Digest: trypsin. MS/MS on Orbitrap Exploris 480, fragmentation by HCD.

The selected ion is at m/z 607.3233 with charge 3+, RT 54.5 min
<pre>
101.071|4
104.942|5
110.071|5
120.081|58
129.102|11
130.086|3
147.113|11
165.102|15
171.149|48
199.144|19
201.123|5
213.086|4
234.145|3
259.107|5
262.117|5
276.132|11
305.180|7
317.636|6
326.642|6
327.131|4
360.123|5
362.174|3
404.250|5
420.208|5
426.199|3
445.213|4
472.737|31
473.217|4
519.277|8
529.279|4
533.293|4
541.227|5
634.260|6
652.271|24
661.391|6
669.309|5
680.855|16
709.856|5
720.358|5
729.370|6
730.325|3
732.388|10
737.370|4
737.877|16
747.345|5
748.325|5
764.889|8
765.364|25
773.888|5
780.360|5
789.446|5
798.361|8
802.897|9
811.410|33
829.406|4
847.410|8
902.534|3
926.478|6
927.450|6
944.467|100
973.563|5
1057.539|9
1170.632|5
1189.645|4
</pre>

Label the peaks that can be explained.
imm. F 120.081
a2 171.149
y15 2+ 811.410
b2 199.144
y13 2+ 680.855
y14 2+ 737.877
y1-H2O 129.102
y1 147.113
y15-NH3 2+ 802.897
y3 305.180
y6 661.391
y14-NH3 2+ 729.370
y9 973.563
y4 420.208
y7 789.446
imm. Q 101.071
y11 1189.645
y5 533.293
y2 234.145
y1-NH3 130.086
y8 902.534

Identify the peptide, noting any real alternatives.
VVFNGNSEAIQKIDASK, probability 99%
Probable co-eluting peptide: FQQTM(ox)ILPDNVDKEK (3+, m/z 607.97): b2 276.132, y3 404.250, y4 519.277, b5 652.271, y6 732.388, b6 765.364, y7 847.410, y8 944.467, y10 1170.632